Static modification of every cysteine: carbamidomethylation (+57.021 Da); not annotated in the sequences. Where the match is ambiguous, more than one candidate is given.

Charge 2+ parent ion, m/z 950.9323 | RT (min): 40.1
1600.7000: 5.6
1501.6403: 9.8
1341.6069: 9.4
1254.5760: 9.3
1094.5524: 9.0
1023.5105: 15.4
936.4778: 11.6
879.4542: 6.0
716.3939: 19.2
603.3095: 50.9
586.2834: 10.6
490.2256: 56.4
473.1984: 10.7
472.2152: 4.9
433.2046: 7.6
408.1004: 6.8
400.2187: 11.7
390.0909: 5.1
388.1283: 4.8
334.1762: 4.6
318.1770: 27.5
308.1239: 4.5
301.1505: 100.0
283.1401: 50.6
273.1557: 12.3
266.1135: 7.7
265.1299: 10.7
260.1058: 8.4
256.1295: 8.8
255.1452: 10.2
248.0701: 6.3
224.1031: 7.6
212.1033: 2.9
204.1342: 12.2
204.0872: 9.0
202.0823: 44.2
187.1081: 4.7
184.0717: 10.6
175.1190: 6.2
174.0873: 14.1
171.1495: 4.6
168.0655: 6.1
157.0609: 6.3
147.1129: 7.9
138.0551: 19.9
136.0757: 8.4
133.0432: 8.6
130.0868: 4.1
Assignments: 130.09 is y1-NH3+ | 133.04 is immonium C(cam) | 136.08 is immonium Y | 147.11 is y1+ | 174.09 is a2+ | 184.07 is b2-H2O+ | 187.11 is y2-NH3+ | 202.08 is b2+ | 204.13 is y2+ | 248.07 is int(CS) | 260.11 is int(VC) | 273.16 is a3+ | 283.14 is b3-H2O+ | 301.15 is b3+ | 308.12 is int(SGY) | 318.18 is y3+ | 334.18 is int(GYI) | 390.09 is int(CSC-H2O) | 400.22 is b4+ | 408.10 is int(CSC) | 433.20 is y4+ | 472.22 is y5-H2O+ | 473.20 is y5-NH3+ | 490.23 is y5+ | 586.28 is y6-NH3+ | 603.31 is y6+ | 716.39 is y7+ | 879.45 is y8+ | 936.48 is y9+ | 1023.51 is y10+ | 1094.55 is y11+ | 1254.58 is y12+ | 1341.61 is y13+ | 1501.64 is y14+ | 1600.70 is y15+
Best hit: NSVVCSCASGYILGDNGK (high, 99%)
Mods: only the fixed ones; Elemental formula: C77H125N23O29S2; Calculated monoisotopic mass: 1899.8455 Da; Backbone bonds with an ion: 16 of 17; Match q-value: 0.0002; Protein: Coagulation factor X (F10, F6TDH5)

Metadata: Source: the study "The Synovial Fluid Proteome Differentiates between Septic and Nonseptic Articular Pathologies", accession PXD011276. organism=Equus caballus. The digestion used trypsin. Which instrument? Q Exactive.